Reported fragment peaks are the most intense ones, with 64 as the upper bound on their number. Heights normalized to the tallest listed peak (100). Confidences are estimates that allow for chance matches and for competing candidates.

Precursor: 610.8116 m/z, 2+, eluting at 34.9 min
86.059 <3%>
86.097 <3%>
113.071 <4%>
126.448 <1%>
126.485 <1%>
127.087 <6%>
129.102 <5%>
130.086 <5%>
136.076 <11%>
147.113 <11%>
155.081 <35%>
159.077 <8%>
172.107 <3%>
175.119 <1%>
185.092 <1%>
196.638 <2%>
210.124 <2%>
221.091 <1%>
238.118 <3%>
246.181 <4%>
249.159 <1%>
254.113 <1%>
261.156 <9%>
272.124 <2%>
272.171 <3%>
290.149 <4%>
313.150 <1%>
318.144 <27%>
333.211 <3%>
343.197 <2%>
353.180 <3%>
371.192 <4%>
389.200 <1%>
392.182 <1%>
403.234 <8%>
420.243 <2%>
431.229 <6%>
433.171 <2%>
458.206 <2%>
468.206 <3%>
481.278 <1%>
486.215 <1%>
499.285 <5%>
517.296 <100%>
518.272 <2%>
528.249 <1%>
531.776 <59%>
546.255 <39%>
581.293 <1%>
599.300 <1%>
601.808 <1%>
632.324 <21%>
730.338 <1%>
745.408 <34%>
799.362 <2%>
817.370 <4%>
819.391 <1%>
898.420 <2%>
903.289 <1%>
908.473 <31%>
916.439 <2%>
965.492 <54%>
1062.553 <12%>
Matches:
- GTPGYLDPSSVK: secure
Mods: none
Elemental formula: C54H85N13O19
Calculated mass: 1219.6085 Da
Mass error: +0.1 ppm
Matched intensity: 87%
Protein: inorganic diphosphatase (SMACR_08112, A0A8S8ZD25)
Species: Sordaria macrospora
Observed mass: 1219.609 Da
Fragment assignments: imm L/I 86.097; internal PG-CO 127.087; y1-H2O+ 129.102; y1-NH3+ 130.086; imm Y 136.076; y1+ 147.113; internal PG 155.081; b2+ 159.077; internal PS 185.092; internal GY 221.091; b3-H2O+ 238.118; y2+ 246.181; internal PSS-H2O 254.113; internal PSS 272.124; b4+ 313.150; internal PGY 318.144; y3+ 333.211; internal PSSV 371.192; internal YLD 392.182; y4+ 420.243; internal PGYL 431.229; b5-H2O+ 458.206; y5-H2O+ 499.285; y5+ 517.296; y10++ 531.776; internal PGYLD 546.255; prec-H2O++ 601.808; y6+ 632.324; y7+ 745.408; y8+ 908.473; y9+ 965.492; y10+ 1062.553

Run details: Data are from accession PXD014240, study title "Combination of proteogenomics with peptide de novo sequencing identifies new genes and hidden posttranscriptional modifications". In terms of species, the sample is from Sordaria macrospora. Conditions of this sample: strain: R19027 (wild type); genotype: wild type; genome: PRJNA391581; material: mycelium; time: 7 days; medium: BMM liquid medium; method: trypsin digestion, pH 8. Protein cleavage by trypsin.